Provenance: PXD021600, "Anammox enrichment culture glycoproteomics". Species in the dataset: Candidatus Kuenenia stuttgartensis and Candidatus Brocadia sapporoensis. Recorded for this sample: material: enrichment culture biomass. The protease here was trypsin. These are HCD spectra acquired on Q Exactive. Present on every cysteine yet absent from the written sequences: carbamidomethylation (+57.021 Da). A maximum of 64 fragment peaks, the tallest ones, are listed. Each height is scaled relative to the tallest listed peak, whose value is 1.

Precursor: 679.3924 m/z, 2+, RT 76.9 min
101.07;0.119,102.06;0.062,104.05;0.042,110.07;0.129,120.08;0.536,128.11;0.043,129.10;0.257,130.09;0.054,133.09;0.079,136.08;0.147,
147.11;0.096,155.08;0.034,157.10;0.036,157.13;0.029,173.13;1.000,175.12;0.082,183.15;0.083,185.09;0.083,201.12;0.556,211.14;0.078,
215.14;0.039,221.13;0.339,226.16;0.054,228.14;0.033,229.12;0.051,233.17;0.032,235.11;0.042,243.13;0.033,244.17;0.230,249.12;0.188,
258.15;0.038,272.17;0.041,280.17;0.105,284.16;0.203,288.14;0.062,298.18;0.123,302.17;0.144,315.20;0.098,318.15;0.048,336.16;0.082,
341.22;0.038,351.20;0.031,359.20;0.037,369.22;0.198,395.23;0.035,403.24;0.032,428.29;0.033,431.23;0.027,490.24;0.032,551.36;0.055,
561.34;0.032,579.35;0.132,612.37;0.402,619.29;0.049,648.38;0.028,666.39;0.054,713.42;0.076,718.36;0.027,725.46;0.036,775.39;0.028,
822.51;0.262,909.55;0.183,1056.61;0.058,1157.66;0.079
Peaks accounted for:
147.11,y1
244.17,y2
315.20,y3
428.29,y4
612.37,y6
725.46,y7
822.51,y8
909.55,y9
1056.61,y10
1157.66,y11
201.12,b2
302.17,b3
129.10,y1-H2O
130.09,y1-NH3
226.16,y2-H2O
298.18,y3-NH3
284.16,b3-H2O
431.23,b4-H2O
173.13,a2
157.10,int(SP-CO)
183.15,int(PL-CO)
185.09,int(SP)
211.14,int(PL)
221.13,int(TF-CO)
235.11,int(FS)
249.12,int(TF)
318.15,int(TFS-H2O)
336.16,int(TFS)
369.22,int(PSLA)
395.23,int(SPLP)
579.35,int(PLPSLA)
120.08,immonium F
ID: TVTFSPLPSLAPK (near certain, 99%)
Mods: none | Formula: C64H104N14O18 | Calculated monoisotopic mass: 1356.7653 Da | Error: +3.6 ppm | Share of listed intensity explained: 77% | Backbone bonds with an ion: 10 of 12 | Residues whose order the peaks leave open: T1-V2, P8-S9